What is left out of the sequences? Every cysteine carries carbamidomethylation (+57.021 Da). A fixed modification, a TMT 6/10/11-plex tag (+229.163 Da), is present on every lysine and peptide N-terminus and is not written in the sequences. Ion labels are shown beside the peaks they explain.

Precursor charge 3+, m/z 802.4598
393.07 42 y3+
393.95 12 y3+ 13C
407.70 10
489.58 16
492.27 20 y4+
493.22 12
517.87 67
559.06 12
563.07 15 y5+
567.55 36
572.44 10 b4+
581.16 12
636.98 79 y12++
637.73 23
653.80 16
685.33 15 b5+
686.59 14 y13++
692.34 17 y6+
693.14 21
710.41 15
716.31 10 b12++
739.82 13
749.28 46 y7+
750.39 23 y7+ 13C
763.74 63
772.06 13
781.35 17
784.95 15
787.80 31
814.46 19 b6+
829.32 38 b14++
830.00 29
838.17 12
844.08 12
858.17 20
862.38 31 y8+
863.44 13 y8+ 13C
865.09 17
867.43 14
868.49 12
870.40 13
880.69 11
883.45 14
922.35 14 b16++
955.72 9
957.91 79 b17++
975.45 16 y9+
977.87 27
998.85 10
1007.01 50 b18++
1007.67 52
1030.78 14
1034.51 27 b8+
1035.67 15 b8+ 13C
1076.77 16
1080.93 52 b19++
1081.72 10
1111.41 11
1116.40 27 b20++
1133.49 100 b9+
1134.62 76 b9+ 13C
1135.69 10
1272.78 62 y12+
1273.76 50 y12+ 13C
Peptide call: AISALEYGVPVTLIGEAVFAR 0.99
Modifications: only the fixed ones | Error: +0.3 ppm | Bonds covered: 14 of 20 | Species: Homo sapiens

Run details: The biological material was derived from Homo sapiens. The sample: material: cell line lysate. Proteolysis was carried out with trypsin. The instrument in this experiment was Orbitrap Fusion; ions were fragmented by CID. Expect fragment mass errors of up to 0.5 m/z.